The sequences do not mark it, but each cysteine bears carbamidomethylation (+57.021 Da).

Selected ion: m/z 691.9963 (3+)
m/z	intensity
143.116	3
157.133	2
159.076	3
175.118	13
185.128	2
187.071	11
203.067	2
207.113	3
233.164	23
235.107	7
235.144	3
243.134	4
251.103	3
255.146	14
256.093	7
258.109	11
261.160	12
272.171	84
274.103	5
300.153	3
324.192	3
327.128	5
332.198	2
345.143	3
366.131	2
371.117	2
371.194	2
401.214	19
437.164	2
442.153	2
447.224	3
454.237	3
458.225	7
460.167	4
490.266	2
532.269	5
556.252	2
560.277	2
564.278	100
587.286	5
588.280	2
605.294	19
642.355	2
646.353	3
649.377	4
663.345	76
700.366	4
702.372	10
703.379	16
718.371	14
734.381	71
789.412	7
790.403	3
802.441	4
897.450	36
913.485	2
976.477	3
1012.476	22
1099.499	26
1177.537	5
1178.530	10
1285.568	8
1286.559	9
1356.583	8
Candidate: FLADSAIAGESDYAVYEPR [secure]
Modifications: none
Elemental formula: C93H136N22O32
Calculated mass: 2072.9691 Da
Mass error: -1.0 ppm
Cleavages seen: 15 of 18
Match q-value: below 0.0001
Source protein: DUF1749-domain-containing protein (SMACR_12611, A0A8S8ZPE4)
Location: 63-81
Taxon: Sordaria macrospora
Ion assignments:
564.278,y4
272.171,y2
663.345,y5
734.381,y6
897.450,y7
1099.499,y9
233.164,a2
1012.476,y8
605.294,b6
401.214,y3
718.371,b7
255.146,y2-NH3
175.118,y1
261.160,b2
187.071,int(AD)
258.109,int(AGE)
1285.568,y11
235.107,int(YA)
256.093,int(ADS-H2O)
789.412,b8
1177.537,b12
274.103,int(ADS)
587.286,b6-H2O
700.366,b7-H2O
345.143,int(ADSA)
207.113,int(YA-CO)
159.076,int(SA)
447.224,b4
300.153,int(LAD)
157.133,int(LA-CO)
332.198,b3
185.128,int(LA)
437.164,int(SDYA)
371.194,int(IAGE)
366.131,int(SDY)
203.067,int(DS)

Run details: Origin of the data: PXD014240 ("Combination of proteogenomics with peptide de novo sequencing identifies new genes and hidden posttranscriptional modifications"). The sample derives from Sordaria macrospora. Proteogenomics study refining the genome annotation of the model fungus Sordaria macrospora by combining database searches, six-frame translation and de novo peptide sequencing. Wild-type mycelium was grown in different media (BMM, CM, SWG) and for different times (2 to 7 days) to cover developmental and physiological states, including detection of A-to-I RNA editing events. Enzymatic digestion was performed using trypsin.